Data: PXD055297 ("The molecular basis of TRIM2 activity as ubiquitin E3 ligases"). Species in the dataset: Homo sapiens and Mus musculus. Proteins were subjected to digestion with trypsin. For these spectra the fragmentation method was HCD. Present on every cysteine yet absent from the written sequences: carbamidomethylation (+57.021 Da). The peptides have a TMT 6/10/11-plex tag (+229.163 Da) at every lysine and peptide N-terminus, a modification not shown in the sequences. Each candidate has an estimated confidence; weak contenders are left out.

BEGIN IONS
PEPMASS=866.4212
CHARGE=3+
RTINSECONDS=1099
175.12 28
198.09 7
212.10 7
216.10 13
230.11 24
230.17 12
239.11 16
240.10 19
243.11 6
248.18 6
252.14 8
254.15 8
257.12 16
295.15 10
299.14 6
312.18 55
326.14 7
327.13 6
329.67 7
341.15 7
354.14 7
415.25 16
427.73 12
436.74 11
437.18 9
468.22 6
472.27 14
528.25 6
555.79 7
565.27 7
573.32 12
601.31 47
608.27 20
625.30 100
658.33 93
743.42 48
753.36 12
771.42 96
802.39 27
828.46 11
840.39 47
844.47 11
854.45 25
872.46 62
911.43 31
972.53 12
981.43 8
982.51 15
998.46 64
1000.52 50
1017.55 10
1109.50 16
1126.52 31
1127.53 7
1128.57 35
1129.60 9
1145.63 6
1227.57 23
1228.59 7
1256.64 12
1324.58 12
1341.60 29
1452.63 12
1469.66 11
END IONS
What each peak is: {"175.12": "y1 +R", "312.18": "y2 +H", "528.25": "y4 +SE", "625.30": "y5 +P", "753.36": "y6 +Q", "840.39": "y7 +S", "911.43": "y8 +A", "998.46": "y9 +S", "1126.52": "y10 +Q", "1227.57": "y11 +T", "1341.60": "y12 +N", "1469.66": "y13 +Q", "415.25": "b2 +GQ", "472.27": "b3 +G", "601.31": "b4 +E", "658.33": "b5 +G", "771.42": "b6 +L", "872.46": "b7 +T", "1000.52": "b8 +Q", "1128.57": "b9 +Q", "1256.64": "b10 +Q", "295.15": "y2-NH3", "608.27": "y5-NH3", "981.43": "y9-NH3", "1109.50": "y10-NH3", "1324.58": "y12-NH3", "1452.63": "y13-NH3", "854.45": "b7-H2O", "982.51": "b8-H2O", "573.32": "a4", "743.42": "a6", "844.47": "a7", "972.53": "a8", "198.09": "internal NT-H2O", "212.10": "internal TQ-H2O", "216.10": "internal NT", "230.11": "internal TQ", "243.11": "internal QN", "257.12": "internal QQ", "354.14": "internal SEH", "230.17": "tag ion"}
Proposed peptides:
1) GQGEGLTQQQNTQSASQPSEHR (firm)
PTMs: only the fixed ones
Calculated mass: 2596.2429 Da
Precursor mass error: -0.4 ppm
Explained intensity: 84%
Precursor neutral mass: 2596.242 Da